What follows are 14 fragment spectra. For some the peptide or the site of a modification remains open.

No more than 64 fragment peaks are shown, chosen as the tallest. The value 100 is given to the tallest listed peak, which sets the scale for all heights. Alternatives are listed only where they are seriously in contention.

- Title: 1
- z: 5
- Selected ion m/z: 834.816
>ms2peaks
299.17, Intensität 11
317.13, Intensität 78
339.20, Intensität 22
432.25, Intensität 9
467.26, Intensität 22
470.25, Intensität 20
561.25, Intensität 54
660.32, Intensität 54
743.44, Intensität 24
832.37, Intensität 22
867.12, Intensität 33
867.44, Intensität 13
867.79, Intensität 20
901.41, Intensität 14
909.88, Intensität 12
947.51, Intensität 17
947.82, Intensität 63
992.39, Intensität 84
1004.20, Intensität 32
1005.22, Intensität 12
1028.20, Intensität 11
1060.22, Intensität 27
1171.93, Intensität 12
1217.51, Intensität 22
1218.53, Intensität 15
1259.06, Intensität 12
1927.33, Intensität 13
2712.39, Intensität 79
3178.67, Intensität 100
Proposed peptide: C(cam)VGMLVDGC(cam)PAGLQLSEEDIQGQLDRRKPGQSAVTTQR
Estimated confidence: 90%
Taxon: Nitrososphaera viennensis; Observed mass: 4169.044 Da
Annotation: {"internal GLQ": 299.17, "b3": 317.13, "internal PAGL": 339.20, "internal PAGLQ": 467.26, "b5": 561.25, "b6": 660.32, "b8": 832.37, "y23³⁺": 867.12, "y9": 947.51, "b9": 992.39, "y27³⁺": 1004.20, "y29³⁺": 1060.22, "b12": 1217.51, "y24": 2712.39, "y29": 3178.67}

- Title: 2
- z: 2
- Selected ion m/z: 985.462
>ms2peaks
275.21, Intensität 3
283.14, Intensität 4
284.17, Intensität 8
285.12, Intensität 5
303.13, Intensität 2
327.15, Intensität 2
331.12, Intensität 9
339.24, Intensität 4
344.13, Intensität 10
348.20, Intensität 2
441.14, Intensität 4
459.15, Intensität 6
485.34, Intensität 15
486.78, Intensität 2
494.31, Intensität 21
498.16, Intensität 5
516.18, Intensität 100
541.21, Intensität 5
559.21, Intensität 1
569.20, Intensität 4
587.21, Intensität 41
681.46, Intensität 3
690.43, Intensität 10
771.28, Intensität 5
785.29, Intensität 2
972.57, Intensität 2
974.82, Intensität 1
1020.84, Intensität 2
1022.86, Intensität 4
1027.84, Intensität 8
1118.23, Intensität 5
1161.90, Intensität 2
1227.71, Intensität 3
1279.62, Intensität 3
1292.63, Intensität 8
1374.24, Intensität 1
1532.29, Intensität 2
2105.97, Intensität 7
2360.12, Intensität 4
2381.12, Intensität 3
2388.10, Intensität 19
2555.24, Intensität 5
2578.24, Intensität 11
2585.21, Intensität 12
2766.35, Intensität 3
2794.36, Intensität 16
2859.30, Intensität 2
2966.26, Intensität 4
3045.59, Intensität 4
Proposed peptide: none found
Observed mass: 1968.909 Da

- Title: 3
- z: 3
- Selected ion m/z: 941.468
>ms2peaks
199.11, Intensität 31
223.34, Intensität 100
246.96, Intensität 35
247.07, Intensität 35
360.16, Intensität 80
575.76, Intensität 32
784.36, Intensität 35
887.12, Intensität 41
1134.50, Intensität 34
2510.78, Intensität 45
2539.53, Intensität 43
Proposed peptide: MDIVPQDIRQEFDYVVDWLRER
Estimated confidence: 60%
Observed mass: 2821.382 Da
Annotation: {"b2": 247.07, "b3": 360.16}

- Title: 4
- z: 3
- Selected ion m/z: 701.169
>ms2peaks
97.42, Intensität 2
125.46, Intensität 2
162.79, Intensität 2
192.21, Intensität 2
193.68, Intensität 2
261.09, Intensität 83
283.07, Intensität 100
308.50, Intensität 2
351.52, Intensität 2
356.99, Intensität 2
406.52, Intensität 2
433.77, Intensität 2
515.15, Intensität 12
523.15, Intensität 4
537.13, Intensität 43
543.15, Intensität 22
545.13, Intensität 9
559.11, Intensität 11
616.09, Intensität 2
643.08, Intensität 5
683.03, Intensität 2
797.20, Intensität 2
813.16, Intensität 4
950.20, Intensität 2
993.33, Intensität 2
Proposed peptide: no confident match
Observed mass: 2100.485 Da

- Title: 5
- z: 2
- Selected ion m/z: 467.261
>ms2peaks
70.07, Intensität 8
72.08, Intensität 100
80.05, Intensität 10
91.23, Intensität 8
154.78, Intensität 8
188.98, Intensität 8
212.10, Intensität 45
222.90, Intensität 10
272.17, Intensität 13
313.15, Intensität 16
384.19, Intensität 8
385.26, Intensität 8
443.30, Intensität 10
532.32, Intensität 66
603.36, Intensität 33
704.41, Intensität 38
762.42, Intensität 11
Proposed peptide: NYTLIGPR
Estimated confidence: 40%
Observed mass: 932.507 Da
Annotation: {"immonium P": 70.07, "y2": 272.17}

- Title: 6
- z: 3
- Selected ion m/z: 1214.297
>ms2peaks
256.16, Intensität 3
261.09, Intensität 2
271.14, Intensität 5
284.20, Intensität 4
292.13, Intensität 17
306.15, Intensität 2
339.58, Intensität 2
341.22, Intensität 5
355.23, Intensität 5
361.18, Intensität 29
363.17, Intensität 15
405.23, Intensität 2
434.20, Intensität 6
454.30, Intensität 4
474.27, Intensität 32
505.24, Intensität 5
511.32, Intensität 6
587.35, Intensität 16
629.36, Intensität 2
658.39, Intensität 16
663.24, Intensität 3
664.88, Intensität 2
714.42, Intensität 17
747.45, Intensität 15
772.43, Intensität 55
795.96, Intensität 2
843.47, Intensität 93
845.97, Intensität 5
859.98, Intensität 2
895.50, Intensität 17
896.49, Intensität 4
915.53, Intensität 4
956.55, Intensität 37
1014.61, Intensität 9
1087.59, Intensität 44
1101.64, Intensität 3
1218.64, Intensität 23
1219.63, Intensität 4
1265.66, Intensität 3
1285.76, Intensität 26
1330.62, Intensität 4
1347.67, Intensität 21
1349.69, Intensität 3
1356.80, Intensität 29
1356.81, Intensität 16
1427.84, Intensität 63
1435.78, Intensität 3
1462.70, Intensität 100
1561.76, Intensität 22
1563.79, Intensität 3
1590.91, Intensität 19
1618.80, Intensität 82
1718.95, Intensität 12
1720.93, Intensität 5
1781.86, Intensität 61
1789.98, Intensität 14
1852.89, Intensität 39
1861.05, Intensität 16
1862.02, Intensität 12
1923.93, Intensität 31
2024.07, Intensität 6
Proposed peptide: unidentified
Observed mass: 3639.869 Da

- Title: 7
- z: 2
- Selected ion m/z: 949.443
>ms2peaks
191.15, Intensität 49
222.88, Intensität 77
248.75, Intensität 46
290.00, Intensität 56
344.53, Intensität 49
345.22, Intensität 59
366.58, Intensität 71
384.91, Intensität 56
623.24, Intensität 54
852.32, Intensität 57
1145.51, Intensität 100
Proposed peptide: QNPYHLAQAANDDDGRL
Estimated confidence: 60%
Observed mass: 1896.871 Da
Annotation: {"y3": 345.22, "y11": 1145.51}

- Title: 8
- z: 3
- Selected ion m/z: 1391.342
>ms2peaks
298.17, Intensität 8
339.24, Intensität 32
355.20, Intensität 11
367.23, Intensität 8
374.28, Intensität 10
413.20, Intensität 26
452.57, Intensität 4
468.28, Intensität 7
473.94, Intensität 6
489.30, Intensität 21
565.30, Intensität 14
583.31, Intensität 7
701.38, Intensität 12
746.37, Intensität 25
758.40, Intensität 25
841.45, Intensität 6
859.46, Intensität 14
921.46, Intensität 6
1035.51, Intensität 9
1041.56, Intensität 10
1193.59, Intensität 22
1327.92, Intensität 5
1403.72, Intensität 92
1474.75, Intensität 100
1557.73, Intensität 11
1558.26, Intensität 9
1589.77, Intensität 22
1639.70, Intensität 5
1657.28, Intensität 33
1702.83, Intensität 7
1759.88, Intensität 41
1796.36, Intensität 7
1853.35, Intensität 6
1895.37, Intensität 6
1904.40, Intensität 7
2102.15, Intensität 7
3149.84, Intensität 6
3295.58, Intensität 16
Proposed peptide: LGPVTDYLSINENEC(cam)DHLASALGLDAPLGTNYGPDDVKK
Estimated confidence: 90%
Taxon: Nitrososphaera viennensis; Observed mass: 4171.004 Da
Annotation: {"internal PVT": 298.17, "a4": 339.24, "internal GPVT": 355.20, "b4": 367.23, "y3": 374.28, "internal PVTD": 413.20, "b5": 468.28, "y4": 489.30, "b6-H2O": 565.30, "b6": 583.31, "y6": 701.38, "b7": 746.37, "y7": 758.40, "b8-H2O": 841.45, "b8": 859.46, "y8": 921.46, "y9": 1035.51, "b10-H2O": 1041.56, "y11": 1193.59, "y13": 1403.72, "y14": 1474.75, "y15": 1589.77, "y31²⁺": 1657.28, "y17": 1759.88, "y31-H2O": 3295.58}

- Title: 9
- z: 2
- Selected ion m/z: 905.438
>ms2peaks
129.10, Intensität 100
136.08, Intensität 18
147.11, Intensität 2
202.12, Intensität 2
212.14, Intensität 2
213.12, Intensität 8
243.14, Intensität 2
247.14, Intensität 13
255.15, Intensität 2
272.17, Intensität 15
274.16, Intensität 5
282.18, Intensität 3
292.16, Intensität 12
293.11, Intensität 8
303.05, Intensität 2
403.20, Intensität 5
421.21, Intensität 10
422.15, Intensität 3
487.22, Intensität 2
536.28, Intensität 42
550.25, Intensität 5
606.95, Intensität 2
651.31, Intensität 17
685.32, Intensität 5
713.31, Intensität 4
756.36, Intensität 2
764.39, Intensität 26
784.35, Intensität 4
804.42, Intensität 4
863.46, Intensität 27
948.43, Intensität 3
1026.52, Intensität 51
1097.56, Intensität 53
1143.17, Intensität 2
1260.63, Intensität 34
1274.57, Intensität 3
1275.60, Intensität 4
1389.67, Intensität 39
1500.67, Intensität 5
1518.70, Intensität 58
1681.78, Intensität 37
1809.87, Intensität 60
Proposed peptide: no reliable match
Observed mass: 1808.861 Da

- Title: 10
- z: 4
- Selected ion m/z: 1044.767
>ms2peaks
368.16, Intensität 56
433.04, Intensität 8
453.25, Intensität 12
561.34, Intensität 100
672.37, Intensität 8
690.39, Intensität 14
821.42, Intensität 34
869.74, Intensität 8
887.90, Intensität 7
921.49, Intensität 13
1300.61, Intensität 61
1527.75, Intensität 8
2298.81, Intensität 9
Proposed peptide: YGFIDVDGSDITGWREKPEISGLINIGC(cam)YVMEPGFLK
Estimated confidence: 60%
Observed mass: 4175.039 Da
Annotation: {"b3": 368.16, "y5": 561.34, "y6-H2O": 672.37, "y6": 690.39, "y7": 821.42, "y11": 1300.61, "y13": 1527.75}

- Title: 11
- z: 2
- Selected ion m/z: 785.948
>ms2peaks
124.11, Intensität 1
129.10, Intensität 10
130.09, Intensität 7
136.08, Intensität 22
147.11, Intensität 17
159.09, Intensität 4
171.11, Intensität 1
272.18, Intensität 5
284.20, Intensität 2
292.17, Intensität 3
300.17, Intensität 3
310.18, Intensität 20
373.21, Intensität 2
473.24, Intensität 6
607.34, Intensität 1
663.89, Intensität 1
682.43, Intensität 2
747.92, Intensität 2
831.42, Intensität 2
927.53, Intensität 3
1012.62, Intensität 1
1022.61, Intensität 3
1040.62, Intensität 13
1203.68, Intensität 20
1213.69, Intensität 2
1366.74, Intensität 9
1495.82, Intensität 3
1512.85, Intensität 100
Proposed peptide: not identified
Observed mass: 1569.881 Da

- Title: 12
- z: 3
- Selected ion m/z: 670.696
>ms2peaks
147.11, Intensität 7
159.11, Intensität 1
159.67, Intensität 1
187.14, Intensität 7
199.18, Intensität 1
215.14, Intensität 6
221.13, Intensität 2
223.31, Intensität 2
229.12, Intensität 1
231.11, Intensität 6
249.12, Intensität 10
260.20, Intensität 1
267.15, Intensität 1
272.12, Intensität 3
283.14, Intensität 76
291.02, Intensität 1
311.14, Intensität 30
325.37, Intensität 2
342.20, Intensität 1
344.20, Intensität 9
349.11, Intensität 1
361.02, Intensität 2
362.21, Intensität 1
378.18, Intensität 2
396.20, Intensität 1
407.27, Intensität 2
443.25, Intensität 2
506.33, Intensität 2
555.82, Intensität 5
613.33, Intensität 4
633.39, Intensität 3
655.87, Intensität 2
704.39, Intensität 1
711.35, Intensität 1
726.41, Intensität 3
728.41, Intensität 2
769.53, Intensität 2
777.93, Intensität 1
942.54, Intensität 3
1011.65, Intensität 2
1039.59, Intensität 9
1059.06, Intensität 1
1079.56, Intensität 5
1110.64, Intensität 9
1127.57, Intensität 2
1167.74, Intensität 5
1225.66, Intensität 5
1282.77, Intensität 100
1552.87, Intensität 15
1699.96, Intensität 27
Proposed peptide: unknown
Observed mass: 2009.066 Da

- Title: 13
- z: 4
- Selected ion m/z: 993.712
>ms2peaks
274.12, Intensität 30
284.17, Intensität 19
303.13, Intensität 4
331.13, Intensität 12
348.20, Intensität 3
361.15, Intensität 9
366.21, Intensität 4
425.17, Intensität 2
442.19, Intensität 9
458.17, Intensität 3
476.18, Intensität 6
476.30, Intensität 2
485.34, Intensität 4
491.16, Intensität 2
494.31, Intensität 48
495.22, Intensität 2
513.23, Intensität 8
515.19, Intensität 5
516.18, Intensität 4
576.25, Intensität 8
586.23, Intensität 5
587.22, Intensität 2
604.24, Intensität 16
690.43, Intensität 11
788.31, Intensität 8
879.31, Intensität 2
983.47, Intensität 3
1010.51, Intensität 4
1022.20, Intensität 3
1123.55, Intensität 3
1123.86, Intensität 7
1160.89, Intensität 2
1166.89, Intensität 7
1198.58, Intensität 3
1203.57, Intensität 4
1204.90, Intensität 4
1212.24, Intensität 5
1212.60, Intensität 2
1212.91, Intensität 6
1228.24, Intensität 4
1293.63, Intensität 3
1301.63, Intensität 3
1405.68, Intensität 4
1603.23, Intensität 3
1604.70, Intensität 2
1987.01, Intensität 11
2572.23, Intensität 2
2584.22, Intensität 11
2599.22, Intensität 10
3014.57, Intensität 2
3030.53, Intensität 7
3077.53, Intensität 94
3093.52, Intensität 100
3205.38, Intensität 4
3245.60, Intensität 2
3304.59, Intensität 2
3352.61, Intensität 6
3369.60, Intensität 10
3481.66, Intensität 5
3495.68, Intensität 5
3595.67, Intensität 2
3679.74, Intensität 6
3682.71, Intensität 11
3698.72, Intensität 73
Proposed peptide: no peptide assigned
Observed mass: 3970.819 Da

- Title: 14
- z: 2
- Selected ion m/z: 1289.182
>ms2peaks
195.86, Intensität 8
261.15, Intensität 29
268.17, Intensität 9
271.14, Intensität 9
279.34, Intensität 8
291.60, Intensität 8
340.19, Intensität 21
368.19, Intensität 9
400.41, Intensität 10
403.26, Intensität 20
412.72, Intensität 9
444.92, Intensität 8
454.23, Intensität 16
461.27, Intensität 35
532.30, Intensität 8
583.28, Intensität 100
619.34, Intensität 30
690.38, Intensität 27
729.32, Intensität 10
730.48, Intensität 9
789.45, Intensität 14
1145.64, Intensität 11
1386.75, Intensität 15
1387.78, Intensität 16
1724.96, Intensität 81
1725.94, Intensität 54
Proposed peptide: no peptide assigned
Observed mass: 2576.349 Da

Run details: The sample originates from Nitrososphaera viennensis EN76. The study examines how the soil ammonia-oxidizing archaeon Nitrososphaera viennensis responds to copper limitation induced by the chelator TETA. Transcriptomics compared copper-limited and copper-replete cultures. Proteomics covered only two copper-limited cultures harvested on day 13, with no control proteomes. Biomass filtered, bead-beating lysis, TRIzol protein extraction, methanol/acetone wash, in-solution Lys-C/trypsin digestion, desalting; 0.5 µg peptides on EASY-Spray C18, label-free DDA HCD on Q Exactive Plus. The digest was prepared with trypsin. The instrument used was Q Exactive Plus. Fragment peaks have been charge-reduced to 1+ wherever their charge could be determined.